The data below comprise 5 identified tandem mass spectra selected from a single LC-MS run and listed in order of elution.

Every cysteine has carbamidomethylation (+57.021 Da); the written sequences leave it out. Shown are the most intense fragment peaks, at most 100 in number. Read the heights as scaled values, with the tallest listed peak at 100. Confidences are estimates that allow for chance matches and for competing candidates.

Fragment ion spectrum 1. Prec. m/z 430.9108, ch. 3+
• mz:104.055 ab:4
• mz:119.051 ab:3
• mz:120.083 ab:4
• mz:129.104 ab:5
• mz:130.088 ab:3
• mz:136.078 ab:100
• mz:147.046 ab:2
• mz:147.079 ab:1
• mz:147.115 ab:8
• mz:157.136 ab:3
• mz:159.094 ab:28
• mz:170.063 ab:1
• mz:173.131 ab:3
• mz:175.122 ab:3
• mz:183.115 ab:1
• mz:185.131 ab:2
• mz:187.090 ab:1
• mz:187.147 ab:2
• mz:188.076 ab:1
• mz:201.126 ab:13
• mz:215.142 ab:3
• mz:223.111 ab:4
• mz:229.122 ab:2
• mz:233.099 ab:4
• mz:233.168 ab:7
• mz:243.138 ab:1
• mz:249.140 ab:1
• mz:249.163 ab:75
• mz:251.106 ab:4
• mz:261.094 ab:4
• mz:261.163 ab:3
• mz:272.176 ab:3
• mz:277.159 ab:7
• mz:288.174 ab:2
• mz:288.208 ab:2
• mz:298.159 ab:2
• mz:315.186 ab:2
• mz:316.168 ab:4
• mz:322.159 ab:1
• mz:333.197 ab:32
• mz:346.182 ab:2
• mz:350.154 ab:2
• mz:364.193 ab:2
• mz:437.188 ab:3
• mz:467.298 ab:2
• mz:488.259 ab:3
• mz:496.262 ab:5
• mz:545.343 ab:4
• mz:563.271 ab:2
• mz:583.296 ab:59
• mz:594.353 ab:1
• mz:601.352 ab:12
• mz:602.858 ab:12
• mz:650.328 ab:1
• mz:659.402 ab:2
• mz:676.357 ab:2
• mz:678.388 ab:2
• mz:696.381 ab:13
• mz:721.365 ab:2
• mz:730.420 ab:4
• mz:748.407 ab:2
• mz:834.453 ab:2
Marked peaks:
147.115 y1 +K
650.328 y5
721.365 y6 +A
834.453 y7 +L
243.138 b2 +IE
129.104 y1-H2O
130.088 y1-NH3
215.142 a2
104.055 Imm-M
Candidate: IETILAMDEKK
Confidence: 90%

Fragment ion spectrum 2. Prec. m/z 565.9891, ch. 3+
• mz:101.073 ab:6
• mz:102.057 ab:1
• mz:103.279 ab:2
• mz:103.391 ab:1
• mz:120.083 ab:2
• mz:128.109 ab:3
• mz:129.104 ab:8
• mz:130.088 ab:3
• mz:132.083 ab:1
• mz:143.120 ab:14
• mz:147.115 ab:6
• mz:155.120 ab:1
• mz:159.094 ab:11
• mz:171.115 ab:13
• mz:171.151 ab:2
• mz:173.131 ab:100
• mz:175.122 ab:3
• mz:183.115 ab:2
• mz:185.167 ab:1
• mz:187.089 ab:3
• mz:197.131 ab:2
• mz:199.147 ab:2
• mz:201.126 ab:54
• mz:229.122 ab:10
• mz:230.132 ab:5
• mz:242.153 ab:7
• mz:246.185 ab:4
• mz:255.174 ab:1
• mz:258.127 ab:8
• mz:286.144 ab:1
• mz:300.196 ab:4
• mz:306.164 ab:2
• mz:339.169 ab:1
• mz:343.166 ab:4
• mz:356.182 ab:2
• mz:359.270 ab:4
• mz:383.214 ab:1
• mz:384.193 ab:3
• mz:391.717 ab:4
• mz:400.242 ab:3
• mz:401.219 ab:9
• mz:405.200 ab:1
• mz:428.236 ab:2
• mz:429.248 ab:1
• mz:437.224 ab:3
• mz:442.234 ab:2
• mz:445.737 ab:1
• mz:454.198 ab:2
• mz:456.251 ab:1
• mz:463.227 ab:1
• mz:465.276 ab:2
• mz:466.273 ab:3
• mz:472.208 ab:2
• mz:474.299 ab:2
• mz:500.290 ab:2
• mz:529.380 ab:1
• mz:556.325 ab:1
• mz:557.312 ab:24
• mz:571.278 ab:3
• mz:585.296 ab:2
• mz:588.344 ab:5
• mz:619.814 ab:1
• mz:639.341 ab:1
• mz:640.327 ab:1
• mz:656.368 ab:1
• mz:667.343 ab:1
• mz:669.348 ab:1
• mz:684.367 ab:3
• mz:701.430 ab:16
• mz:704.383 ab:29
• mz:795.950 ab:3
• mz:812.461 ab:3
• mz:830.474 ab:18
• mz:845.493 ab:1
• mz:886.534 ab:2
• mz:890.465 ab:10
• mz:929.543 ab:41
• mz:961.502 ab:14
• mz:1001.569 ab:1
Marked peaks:
147.115 y1 +K
246.185 y2 +V
359.270 y3 +L
529.380 y5 +AV
886.534 y8 +DEL
356.182 b6^2+
463.227 b8^2+ +VD
619.814 b11^2+ +ELA
669.348 b12^2+ +V
129.104 y1-H2O
130.088 y1-NH3
101.073 Imm-Q
102.057 Imm-E
Candidate: (pyro)-QRDKEAVDELAVLVK
Confidence: 90%

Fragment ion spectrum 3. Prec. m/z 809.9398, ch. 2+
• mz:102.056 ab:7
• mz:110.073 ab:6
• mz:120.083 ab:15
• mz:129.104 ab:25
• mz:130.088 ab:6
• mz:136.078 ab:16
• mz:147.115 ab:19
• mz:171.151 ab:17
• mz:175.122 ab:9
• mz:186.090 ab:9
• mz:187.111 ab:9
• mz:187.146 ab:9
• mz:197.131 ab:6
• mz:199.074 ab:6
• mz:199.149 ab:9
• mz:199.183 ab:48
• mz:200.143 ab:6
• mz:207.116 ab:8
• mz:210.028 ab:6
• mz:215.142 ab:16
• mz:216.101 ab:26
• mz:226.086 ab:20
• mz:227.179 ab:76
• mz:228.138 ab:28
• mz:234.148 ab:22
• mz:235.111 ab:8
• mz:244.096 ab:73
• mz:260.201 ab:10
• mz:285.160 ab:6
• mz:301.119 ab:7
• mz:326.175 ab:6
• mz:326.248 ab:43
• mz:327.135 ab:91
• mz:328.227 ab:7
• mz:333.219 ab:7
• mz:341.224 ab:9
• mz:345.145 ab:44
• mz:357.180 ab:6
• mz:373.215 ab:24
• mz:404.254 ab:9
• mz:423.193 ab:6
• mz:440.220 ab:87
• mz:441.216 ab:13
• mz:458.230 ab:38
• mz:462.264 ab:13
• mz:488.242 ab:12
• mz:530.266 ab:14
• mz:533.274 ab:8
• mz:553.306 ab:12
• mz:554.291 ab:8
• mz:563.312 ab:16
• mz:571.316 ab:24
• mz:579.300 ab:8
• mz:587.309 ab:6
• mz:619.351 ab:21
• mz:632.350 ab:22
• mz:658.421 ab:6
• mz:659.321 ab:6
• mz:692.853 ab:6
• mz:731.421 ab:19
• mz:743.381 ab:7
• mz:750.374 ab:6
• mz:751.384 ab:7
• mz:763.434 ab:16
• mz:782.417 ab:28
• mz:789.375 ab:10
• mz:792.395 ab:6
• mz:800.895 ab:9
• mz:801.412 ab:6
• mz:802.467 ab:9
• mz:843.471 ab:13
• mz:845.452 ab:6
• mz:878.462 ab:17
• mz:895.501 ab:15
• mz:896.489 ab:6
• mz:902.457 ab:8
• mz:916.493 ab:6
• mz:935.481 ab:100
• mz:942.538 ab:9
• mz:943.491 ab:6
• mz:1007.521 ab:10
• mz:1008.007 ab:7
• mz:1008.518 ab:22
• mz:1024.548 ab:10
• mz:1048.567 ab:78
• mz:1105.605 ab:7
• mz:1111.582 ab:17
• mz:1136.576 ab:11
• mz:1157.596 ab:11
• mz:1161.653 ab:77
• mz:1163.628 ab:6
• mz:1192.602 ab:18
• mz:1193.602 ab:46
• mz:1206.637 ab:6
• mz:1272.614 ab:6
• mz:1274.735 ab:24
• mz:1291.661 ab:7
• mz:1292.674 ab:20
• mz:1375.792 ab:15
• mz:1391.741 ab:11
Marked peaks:
147.115 y1 +K
260.201 y2 +I
462.264 y4 +SD
563.312 y5 +T
763.434 y7 +SL
878.462 y8 +D
935.481 y9 +G
1048.567 y10 +I
1161.653 y11 +I
1274.735 y12 +I
1375.792 y13 +T
244.096 b2 +NE
345.145 b3 +T
458.230 b4 +I
571.316 b5 +I
943.491 b9
129.104 y1-H2O
130.088 y1-NH3
373.215 y7-H2O^2+
226.086 b2-H2O
327.135 b3-H2O
440.220 b4-H2O
553.306 b5-H2O
554.291 b5-NH3
216.101 a2
187.146 TI-CO internal
197.131 TI-H2O internal
199.183 II-CO internal
215.142 TI internal
227.179 II internal
328.227 TII internal
102.056 Imm-E
Candidate: NETIIIGDSLTSDIK
Confidence: 99%
Likely co-fragmented peptide: KFDAAVVANADNTSELYSQAVSK, 3+, precursor 810.08. Ions: y2 234.148, y3 333.219, y4 404.254, y6 619.351, b6 632.350, b7 731.421, y7 782.417, y8 895.501, y9 1024.548, y10 1111.582

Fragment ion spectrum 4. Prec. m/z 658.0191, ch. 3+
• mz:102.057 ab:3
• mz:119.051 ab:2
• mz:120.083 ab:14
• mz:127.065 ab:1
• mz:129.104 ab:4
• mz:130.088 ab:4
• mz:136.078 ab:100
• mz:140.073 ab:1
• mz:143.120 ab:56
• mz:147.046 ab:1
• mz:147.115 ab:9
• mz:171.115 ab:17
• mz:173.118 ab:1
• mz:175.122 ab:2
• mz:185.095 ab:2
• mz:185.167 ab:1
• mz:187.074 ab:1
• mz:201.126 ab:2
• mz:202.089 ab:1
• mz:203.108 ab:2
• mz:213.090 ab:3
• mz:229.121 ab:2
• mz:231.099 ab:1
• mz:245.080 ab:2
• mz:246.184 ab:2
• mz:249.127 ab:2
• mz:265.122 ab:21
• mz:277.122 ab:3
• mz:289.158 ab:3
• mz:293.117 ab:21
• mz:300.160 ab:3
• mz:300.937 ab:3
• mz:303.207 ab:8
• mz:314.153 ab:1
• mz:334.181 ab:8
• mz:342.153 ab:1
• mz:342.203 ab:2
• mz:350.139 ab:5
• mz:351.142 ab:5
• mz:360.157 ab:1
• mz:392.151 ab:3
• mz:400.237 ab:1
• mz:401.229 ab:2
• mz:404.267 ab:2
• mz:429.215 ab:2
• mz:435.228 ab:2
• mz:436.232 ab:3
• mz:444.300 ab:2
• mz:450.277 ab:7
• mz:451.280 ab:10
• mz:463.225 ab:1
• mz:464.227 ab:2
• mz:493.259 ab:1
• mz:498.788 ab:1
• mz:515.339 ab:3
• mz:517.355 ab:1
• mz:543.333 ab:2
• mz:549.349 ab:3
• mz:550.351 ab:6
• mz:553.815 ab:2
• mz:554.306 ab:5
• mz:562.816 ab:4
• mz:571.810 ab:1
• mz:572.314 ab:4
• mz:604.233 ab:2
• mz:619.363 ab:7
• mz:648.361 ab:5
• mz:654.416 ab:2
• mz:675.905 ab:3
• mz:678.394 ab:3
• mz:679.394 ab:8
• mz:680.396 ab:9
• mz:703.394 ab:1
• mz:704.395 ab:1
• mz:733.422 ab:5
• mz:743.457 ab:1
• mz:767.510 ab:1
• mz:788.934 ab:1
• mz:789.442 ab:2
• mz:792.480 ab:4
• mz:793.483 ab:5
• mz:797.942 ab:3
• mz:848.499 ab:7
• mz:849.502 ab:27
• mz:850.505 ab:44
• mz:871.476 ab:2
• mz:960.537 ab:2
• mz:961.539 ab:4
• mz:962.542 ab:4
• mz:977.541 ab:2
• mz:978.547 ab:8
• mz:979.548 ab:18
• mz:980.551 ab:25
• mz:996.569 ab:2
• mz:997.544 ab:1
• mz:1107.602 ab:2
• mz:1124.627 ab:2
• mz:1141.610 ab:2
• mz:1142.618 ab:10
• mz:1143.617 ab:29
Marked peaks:
175.122 y1 +R
404.267 y3 +TK
517.355 y4 +L
654.416 y5 +H
767.510 y6 +L
996.569 y8 +ND
498.788 y8^2+
1124.627 y9 +Q
562.816 y9^2+
619.363 y10^2+ +I
675.905 y11^2+ +I
733.422 y12^2+ +D
797.942 y13^2+ +E
871.476 y14^2+ +F
231.099 b2 +ET
978.547 y8-H2O
979.548 y8-NH3
1107.602 y9-NH3
553.815 y9-H2O^2+
554.306 y9-NH3^2+
788.934 y13-H2O^2+
789.442 y13-NH3^2+
213.090 b2-H2O
360.157 b3-H2O
604.233 b5-H2O
102.057 a1
203.108 a2
120.083 Imm-F
Candidate: ETFEDIIQNDLHLTKR
Confidence: 90%

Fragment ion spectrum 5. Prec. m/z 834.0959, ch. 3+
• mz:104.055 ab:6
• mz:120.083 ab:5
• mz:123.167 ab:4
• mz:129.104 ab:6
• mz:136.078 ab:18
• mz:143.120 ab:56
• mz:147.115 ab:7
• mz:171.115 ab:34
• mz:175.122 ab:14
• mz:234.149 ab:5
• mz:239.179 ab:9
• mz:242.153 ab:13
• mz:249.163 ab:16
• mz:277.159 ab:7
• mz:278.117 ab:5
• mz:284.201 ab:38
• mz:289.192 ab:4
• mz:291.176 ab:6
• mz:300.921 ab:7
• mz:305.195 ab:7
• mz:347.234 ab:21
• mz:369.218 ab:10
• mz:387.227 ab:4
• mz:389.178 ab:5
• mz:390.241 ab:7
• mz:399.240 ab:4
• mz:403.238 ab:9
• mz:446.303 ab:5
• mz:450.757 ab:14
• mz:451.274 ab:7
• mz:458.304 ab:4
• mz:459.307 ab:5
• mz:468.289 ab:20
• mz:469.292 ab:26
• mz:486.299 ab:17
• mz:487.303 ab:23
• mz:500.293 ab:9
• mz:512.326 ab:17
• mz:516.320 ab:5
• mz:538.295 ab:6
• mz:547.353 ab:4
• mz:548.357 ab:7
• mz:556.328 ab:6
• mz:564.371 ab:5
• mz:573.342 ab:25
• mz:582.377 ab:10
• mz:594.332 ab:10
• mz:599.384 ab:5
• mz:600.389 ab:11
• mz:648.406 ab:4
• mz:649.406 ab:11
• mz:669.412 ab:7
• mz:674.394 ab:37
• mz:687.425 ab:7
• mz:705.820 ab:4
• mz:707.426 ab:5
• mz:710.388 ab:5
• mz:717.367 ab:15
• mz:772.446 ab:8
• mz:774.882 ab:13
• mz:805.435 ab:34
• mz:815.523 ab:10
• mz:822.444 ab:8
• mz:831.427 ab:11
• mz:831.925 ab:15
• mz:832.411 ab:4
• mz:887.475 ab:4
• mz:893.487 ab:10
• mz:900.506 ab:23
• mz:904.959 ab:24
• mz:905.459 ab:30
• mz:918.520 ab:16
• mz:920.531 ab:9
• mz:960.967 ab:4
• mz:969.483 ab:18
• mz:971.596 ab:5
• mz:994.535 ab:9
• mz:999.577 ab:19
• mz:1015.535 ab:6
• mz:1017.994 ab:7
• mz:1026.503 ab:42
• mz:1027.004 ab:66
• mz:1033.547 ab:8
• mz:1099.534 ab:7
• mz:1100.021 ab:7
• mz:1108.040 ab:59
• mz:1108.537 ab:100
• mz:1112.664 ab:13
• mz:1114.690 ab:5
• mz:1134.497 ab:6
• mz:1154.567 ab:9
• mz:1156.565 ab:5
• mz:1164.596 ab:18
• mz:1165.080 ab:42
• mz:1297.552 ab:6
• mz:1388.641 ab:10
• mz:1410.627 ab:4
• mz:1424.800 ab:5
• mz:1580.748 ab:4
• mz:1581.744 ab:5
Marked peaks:
147.115 y1 +K
289.192 y3 +AA
390.241 y4 +T
594.332 y6 +GF
707.426 y7 +L
822.444 y8 +D
893.487 y9 +A
994.535 y10 +T
1154.567 y11 +C
1388.641 y13 +SM(ox)
399.240 b3 +RLE
512.326 b4 +L
305.195 b5^2+ +P
772.446 b6 +Y
900.506 b7 +Q
450.757 b7^2+
999.577 b8 +V
500.293 b8^2+
1112.664 b9 +L
129.104 y1-H2O
104.055 Imm-M
120.083 Imm-F
136.078 Imm-Y
Candidate: RLELPYQVLSM(ox)CTADLGFTAAK
Confidence: 90%

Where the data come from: Sample details: material: bacterial cells; medium: meat simulation medium; time: exponential growth phase. Proteolysis was carried out with trypsin. Fragmentation was carried out by HCD, with Q Exactive HF-X as the instrument.